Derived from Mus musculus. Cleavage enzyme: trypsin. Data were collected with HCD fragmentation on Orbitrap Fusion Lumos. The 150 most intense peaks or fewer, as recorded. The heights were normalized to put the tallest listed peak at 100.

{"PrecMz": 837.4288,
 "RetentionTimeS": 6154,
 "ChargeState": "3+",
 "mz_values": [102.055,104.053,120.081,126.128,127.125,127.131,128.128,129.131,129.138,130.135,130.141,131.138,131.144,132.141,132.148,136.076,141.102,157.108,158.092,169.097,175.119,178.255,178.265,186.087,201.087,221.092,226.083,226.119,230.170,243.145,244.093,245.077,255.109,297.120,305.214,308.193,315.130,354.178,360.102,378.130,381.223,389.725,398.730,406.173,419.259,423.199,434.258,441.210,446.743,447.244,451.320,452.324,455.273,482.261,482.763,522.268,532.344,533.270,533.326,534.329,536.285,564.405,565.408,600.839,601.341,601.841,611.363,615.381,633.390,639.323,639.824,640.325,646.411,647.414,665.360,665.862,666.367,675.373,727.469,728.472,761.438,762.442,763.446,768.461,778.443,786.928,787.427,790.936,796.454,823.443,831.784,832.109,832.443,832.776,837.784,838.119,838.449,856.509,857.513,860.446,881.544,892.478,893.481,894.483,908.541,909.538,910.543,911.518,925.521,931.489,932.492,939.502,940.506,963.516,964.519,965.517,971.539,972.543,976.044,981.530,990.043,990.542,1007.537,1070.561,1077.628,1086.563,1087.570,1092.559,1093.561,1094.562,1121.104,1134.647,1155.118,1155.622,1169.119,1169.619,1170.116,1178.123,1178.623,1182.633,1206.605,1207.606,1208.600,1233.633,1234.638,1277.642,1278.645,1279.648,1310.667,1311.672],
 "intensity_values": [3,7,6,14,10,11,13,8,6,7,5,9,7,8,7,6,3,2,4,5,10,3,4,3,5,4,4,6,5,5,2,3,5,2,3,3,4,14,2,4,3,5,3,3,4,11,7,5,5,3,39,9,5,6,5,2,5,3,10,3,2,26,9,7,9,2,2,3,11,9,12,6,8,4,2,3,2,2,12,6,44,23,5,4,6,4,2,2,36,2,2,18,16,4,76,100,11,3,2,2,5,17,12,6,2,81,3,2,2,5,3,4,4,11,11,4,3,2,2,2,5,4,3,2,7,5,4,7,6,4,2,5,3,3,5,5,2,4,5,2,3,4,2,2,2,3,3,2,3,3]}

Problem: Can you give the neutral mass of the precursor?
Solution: 2509.265 Da [(m/z − 1.00728) × 3].

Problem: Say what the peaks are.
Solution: 102.055 imm E, 104.053 imm M, 120.081 imm F, 126.128 reporter ion, 127.125 reporter ion, 127.131 reporter ion, 128.128 reporter ion, 129.131 reporter ion, 129.138 reporter ion, 130.135 reporter ion, 130.141 reporter ion, 131.138 reporter ion, 131.144 reporter ion, 132.141 reporter ion, 132.148 reporter ion, 136.076 imm Y, 297.120 internal AEN-H2O, 305.214 whole tag, 315.130 internal AEN, 360.102 internal DDE, 378.130 internal FDD, 434.258 b1, 451.320 y1, 452.324 y1 M+1, 533.326 b2, 534.329 b2 M+1, 564.405 y2, 565.408 y2 M+1, 646.411 b3, 647.414 b3 M+1, 727.469 y3, 728.472 y3 M+1, 761.438 b4, 762.442 b4 M+1, 763.446 b4 M+2, 856.509 y4, 857.513 y4 M+1, 892.478 b5, 893.481 b5 M+1, 894.483 b5 M+2, 963.516 b6, 964.519 b6 M+1, 965.517 b6 M+2, 971.539 y5, 972.543 y5 M+1, 1086.563 y6, 1087.570 y6 M+1, 1092.559 b7, 1093.561 b7 M+1, 1094.562 b7 M+2, 1206.605 b8, 1207.606 b8 M+1, 1208.600 b8 M+2, 1233.633 y7, 1234.638 y7 M+1, 1277.642 b9, 1278.645 b9 M+1, 1279.648 b9 M+2

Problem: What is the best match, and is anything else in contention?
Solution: (tmtpro)-EVLDMAENAFDDEYLK(tmtpro)
Conf.: 99%

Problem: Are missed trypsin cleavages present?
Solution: Count: 0.